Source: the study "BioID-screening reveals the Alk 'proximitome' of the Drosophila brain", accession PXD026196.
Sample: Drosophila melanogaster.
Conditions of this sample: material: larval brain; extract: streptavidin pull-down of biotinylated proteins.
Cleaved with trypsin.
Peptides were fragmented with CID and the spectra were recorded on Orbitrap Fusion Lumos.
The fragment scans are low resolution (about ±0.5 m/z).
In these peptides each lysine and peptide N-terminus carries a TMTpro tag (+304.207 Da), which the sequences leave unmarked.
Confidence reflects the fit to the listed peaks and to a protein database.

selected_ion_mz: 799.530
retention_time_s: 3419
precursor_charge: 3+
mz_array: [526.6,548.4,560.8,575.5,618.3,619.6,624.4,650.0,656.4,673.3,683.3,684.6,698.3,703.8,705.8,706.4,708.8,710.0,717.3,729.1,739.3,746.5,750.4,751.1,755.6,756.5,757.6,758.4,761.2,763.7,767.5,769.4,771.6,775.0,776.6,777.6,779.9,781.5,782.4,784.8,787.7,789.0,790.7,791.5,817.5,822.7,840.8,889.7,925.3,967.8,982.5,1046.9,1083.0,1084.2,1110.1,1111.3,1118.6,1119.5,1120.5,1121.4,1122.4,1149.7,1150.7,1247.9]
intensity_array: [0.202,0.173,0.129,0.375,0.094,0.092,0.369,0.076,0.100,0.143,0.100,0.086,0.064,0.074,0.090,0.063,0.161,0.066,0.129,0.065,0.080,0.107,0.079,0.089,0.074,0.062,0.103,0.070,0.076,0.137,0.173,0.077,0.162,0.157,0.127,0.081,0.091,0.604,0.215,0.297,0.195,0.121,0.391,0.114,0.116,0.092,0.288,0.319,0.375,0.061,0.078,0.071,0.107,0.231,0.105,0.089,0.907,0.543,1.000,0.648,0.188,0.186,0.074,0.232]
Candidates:
- EALVKPVKAPK 99%
Modified residues: only the fixed ones; Chemical formula: C87[13C]28H198N18[15N]8O26; Matched intensity: 22%; Measured neutral mass: 2395.568 Da; Order not shown by the fragments: A2-L3, P6-V7, P10-K11
Identified fragments: 526.6 [y(4)(2+)], 548.4 [y(2)], 575.5 [b(5)(2+)], 618.3 [b(3)], 624.4 [y(6)(2+) or b(6)(2+)], 840.8 [y(7)(2+)], 889.7 [b(8)(2+)], 925.3 [b(9)(2+)], 982.5 [y(10)(2+)], 1149.7 [b(5)], 1247.9 [y(6)]